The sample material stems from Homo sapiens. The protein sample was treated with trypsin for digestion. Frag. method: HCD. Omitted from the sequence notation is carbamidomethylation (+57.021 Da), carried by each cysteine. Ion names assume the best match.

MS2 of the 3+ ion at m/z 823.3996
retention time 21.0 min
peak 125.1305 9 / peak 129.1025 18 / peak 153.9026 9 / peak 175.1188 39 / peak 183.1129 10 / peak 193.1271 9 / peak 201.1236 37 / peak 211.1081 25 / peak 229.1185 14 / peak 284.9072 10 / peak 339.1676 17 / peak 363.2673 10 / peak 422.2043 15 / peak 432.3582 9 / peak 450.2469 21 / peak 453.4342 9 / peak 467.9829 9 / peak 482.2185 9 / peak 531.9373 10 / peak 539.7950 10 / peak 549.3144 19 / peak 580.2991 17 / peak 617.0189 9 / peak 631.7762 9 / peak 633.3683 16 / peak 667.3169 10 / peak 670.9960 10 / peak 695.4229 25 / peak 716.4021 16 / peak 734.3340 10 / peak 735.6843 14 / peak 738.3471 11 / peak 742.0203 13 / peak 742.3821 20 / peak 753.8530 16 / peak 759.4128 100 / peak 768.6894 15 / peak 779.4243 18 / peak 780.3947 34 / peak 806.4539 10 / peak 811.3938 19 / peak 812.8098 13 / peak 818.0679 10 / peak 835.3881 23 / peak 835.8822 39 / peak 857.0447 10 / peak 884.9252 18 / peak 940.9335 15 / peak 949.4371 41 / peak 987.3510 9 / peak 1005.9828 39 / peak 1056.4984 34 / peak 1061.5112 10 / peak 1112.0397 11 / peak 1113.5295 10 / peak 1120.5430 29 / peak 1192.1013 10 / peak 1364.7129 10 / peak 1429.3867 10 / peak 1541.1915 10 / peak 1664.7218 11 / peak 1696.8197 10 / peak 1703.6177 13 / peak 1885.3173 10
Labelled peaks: y1 at 175.1188 | y5 at 580.2991 | y12^2 at 753.8530 | y13^2 at 835.3881 | y14^2 at 884.9252 | y15^2 at 949.4371 | y16^2 at 1005.9828 | y17^2 at 1056.4984 | y18^2 at 1120.5430 | b2 at 229.1185 | y15-17^2 at 940.9335 | y18-17^2 at 1112.0397 | b2-18 at 211.1081 | b3-18 at 339.1676 | a2 at 201.1236 | y13^2+i at 835.8822
First choice: EVQTIEVYKHEECSRPHNGR, highly likely
Calculated monoisotopic mass: 2467.1663 Da | Precursor mass error: +4.3 ppm | Cleavages seen: 9 of 19 | Protein match: THO complex subunit 6 (THOC6, Q86W42) | Taxon: Homo sapiens | Neutral mass: 2467.177 Da | Order taken from the database: E1-V2, K9-R15, P16-G19